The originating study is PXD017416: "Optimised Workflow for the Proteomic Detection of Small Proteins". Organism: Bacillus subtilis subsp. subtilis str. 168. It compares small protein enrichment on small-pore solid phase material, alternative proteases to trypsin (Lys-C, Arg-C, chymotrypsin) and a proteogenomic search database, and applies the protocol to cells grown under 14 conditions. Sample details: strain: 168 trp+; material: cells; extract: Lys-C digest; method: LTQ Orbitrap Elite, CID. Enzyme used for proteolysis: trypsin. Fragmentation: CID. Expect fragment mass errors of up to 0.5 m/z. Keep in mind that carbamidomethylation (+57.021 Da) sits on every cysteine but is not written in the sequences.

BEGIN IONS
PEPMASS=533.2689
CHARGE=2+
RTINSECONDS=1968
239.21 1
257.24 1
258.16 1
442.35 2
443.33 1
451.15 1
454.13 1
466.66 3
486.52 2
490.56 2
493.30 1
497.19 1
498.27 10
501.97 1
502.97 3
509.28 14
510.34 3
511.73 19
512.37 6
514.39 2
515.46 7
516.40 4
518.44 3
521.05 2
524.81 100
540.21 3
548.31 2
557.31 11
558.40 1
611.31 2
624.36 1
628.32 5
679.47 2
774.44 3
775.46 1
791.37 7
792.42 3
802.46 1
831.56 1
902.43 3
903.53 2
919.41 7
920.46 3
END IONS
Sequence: (carb)-RIEDAYQK
Certainty: 85%
Modifications: carbamylation on the N-terminus | Molecular formula: C45H72N14O16 | Calculated mass: 1064.5251 Da | Mass error: -1.7 ppm | Intensity explained: 26% | Bond coverage: 4 of 7 | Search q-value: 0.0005 | Protein: 2-oxoglutarate dehydrogenase E1 component (odhA, P23129) | Protein's organism: Bacillus subtilis | Observed mass: 1064.523 Da
Fragment matches: 509.28 = y4, 510.34 = y4 iso1, 540.21 = b4-NH3, 557.31 = b4, 558.40 = b4 iso1, 628.32 = b5, 774.44 = b6-NH3, 775.46 = b6-NH3 iso1, 791.37 = b6, 792.42 = b6 iso1, 902.43 = b7-NH3, 903.53 = b7-NH3 iso1, 919.41 = b7, 920.46 = b7 iso1